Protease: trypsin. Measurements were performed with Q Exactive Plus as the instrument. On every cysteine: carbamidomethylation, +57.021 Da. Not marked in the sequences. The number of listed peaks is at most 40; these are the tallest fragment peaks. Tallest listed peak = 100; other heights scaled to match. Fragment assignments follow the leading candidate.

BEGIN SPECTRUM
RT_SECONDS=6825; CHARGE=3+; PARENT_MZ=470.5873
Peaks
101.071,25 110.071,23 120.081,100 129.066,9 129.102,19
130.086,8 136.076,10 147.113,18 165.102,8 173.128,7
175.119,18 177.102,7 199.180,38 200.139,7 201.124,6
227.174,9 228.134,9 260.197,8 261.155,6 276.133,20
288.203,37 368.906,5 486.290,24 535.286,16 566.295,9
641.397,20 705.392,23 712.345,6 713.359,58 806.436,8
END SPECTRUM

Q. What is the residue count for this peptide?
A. It has 13 residues.

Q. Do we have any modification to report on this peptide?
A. Yes. Mods: oxidation on M11.

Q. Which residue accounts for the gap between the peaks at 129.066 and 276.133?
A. Gap 147.067: phenylalanine (F), residue mass 147.068.

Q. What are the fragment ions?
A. a2 101.071, imm F 120.081, b2 129.066, y1-H2O 129.102, y1-NH3 130.086, y1 147.113, int. SL-CO 173.128, int. SL 201.124, y2 260.197, b3 276.133, y4 535.286, y6-CH4SO 641.397, y6 705.392, y7 806.436

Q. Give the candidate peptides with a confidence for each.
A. GAFQSLTGLQM[+15.9949]LK [0.99]

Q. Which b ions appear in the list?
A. b2 and b3.

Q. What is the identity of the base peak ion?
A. The peak at m/z 120.081 is the ion imm F, which here means the immonium ion of phenylalanine.